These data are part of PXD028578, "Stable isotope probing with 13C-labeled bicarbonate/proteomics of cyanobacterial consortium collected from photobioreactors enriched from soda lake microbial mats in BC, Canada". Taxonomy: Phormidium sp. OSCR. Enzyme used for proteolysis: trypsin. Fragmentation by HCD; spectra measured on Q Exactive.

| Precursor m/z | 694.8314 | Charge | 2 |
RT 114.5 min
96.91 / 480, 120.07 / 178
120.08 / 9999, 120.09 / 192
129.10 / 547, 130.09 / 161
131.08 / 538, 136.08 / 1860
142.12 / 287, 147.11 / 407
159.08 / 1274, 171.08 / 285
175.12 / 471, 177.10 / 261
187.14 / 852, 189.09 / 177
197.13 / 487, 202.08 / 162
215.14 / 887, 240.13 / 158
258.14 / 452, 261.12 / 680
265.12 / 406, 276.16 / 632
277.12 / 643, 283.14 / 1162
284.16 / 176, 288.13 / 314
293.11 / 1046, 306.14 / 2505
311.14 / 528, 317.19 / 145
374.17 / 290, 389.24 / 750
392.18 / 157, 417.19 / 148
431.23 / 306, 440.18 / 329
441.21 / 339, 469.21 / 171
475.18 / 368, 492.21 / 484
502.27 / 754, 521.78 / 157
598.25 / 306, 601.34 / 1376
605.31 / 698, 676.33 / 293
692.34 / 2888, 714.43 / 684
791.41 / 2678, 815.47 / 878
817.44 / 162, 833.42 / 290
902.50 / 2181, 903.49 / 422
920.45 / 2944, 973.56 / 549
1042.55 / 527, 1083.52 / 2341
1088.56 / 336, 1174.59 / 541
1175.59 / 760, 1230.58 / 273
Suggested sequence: TGFYEVSSEIEK, 99%
Molecular formula: C62H93N13O23
Monoisotopic mass: 1387.6507 Da
Precursor error: -1.8 ppm
Neutral mass: 1387.648 Da
Order not fixed by the main ion series: T1-G2, S8-E9
Peak assignments: 120.08 immonium F, 129.10 y1-H2O, 130.09 y1-NH3, 131.08 a2, 136.08 immonium Y, 147.11 y1, 159.08 b2, 258.14 y2-H2O, 265.12 internal-YE-CO, 276.16 y2, 283.14 internal-FY-CO, 288.13 b3-H2O, 293.11 internal-YE, 306.14 b3, 311.14 internal-FY, 389.24 y3, 392.18 internal-YEV, 417.19 internal-SSEI, 440.18 internal-FYE, 441.21 a4, 469.21 b4, 598.25 b5, 605.31 y5, 692.34 y6, 791.41 y7, 920.45 y8, 1083.52 y9, 1230.58 y10
Another precursor seems to contribute: ITSNASTIVANAAR/2 at m/z 694.88, with 175.12 y1, 215.14 b2, 317.19 y3, 431.23 y4, 502.27 y5, 601.34 y6, 714.43 y7, 815.47 y8, 902.50 y9